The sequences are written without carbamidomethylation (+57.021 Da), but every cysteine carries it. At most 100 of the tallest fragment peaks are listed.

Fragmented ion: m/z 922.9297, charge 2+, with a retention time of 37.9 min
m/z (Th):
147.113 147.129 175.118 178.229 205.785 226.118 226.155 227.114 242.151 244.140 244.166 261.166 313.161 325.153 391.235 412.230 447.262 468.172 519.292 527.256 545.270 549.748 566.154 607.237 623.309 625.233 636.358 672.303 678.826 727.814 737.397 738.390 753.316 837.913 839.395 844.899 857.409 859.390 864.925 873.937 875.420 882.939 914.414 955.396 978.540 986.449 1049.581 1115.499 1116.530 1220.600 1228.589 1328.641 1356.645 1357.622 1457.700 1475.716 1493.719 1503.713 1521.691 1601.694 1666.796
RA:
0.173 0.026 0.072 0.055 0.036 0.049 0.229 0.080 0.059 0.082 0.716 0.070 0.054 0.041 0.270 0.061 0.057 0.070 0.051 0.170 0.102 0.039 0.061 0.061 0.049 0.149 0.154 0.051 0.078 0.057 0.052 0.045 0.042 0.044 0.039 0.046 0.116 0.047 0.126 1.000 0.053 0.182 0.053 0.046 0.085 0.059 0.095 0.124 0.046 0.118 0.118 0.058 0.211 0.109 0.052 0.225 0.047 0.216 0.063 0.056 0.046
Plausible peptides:
#1 SRS(ph)VDKSDEELQFPK (confidence 90%)
#2 S(ph)RSVDKSDEELQFPK (confidence 10%)
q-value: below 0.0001
Neutral mass: 1843.845 Da
Residues whose order the peaks leave open: S1-R2, S3-D5, K6-D8
Annotated peaks (best match):
mz,ion
147.113,y_1
244.166,y_2
391.235,y_3
519.292,y_4
1220.600,y_10
244.140,b_2
625.233,b_5
955.396,b_8
607.237,b_10^2+
727.814,b_12^2+
1601.694,b_13
226.155,y_2-H2O
227.114,b_2-NH3
313.161,b_3-H3PO4
412.230,b_4-H3PO4
527.256,b_5-H3PO4
857.409,b_8-H3PO4
986.449,b_9-H3PO4
1115.499,b_10-H3PO4
1228.589,b_11-H3PO4
1356.645,b_12-H3PO4
678.826,b_12-H3PO4^2+
1503.713,b_13-H3PO4
873.937,precursor-H3PO4^2+
914.414,precursor-NH3^2+
242.151,internal-LQ

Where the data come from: The sample was taken from Mus musculus. The sample: strain: C57; material: sensorimotor cortex homogenate; treatment: alpha-synuclein preformed fibrils; time: 3 months post-injection; extract: phosphopeptide enrichment (PolyMAC). The sample was digested using trypsin. Instrument: Orbitrap Fusion Lumos, HCD.